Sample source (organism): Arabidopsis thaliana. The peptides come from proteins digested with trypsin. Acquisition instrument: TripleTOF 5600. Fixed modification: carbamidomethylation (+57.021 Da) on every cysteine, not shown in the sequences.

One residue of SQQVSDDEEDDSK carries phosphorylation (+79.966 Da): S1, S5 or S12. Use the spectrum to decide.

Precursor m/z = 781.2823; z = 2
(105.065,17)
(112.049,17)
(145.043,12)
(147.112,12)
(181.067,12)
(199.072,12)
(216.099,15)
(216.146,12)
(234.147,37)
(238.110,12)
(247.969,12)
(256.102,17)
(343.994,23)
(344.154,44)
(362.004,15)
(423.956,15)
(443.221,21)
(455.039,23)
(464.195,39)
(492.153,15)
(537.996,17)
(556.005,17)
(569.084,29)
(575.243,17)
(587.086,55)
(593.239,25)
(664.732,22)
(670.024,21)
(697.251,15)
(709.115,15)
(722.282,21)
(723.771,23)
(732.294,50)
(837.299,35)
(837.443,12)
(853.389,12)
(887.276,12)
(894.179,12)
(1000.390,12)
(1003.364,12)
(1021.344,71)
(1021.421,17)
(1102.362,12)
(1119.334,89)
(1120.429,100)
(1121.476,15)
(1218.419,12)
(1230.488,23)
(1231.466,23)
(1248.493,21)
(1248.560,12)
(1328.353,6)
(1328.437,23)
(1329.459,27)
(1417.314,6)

Position of the modification: S5. Written out: SQQVS[Phospho]DDEEDDSK. Evidence: b3 at 344.154, b4 at 443.221 and y9 at 1119.334. Fits S5. Does not fit S1. The assignment to S5 agrees with y2 at 234.147, y4 at 464.195 and y7 at 837.299, while the assignment to S12 does not.

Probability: 99%
Ion assignments: 1120.429 [y10-H3PO4]; 1119.334 [y9]; 1021.344 [y9-H3PO4]; 732.294 [precursor-H3PO4++]; 344.154 [b3]; 464.195 [y4]; 234.147 [y2]; 837.299 [y7]; 1329.459 [y11-NH3]; 593.239 [y5]; 1328.437 [b11]; 664.732 [y11-H2O++]; 443.221 [b4]; 1248.493 [y11-H3PO4]; 722.282 [y6]; 216.099 [b2]; 147.112 [y1]; 199.072 [b2-NH3]; 1000.390 [b9-H3PO4]; 1218.419 [y10]